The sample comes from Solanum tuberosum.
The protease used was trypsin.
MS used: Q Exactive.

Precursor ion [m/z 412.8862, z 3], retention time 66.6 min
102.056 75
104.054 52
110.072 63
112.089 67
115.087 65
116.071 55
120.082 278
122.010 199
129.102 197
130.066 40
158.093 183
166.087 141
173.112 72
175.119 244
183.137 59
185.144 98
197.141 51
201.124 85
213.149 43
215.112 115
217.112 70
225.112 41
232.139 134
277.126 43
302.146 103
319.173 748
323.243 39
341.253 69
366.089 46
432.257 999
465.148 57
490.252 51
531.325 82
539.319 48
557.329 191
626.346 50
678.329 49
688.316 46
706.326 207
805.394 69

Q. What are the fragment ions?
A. 432.26 (y4), 319.17 (y3), 175.12 (y1), 706.33 (b6), 557.33 (b5), 158.09 (y1-NH3), 232.14 (y2), 215.11 (y2-NH3), 302.15 (y3-NH3), 201.12 (int. VT), 531.33 (y5), 805.39 (b7), 341.25 (b3), 465.15 (int. VTDC[Methylthio]), 678.33 (a6), 539.32 (b5-H2O), 688.32 (b6-H2O), 323.24 (b3-H2O)

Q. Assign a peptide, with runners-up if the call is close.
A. KLVTDC[Methylthio]VLSGR
Assignment confidence: 99%
Runners-up: none close

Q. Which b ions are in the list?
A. b3, b5, b6 and b7.

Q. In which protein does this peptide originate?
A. Gamma-interferon-inducible lysosomal thiol reductase (KY290_027167, A0ABQ7UE96), residues 82 to 92.

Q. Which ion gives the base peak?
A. You are looking at y4 at m/z 432.257, which corresponds to the last 4 residues (LSGR), charge 1+.